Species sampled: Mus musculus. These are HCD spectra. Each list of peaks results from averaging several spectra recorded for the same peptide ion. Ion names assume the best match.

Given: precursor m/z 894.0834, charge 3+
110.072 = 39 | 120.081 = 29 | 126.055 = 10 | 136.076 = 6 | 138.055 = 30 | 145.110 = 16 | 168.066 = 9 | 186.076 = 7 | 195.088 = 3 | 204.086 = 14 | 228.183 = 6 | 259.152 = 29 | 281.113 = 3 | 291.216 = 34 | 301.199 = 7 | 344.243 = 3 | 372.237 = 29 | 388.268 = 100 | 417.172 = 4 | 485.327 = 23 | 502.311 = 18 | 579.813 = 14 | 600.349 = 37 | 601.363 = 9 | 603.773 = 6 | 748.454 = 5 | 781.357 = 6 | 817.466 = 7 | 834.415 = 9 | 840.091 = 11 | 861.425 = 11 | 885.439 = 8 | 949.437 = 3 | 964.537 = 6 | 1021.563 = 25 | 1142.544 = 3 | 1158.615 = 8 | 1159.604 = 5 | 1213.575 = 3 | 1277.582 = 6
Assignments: y1 (291.216), y2 (388.268), y3 (502.311), y5 (748.454), b1 (259.152), b2 (372.237), b3 (485.327), b4 (600.349), b6 (834.415), b7 (949.437), b10 (1277.582), b12^2 (781.357), y6-H3PO4 (817.466), y7-H3PO4 (964.537), y8-H3PO4 (1021.563), y9-H3PO4 (1158.615), y9-H3PO4^2 (579.813), b7-CH4SO (885.439), b9-CH4SO (1142.544), b10-CH4SO (1213.575), a2 (344.243), parent-H3PO4^3 (861.425), internal HG (195.088), imm H (110.072), imm F (120.081), cleaved tag (145.110), y9-H3PO4+i (1159.604)
Proposed sequence: (itraq4)-NLIDSM(ox)DQEAFHGFS(ph)FVNPK(itraq4) - very high, 99%
Mods: an iTRAQ 4-plex tag on the N-terminus, oxidation on M6, phosphorylation on S15 and an iTRAQ 4-plex tag on K20
Chemical formula: C111[13C]6H175N28[15N]2O38PS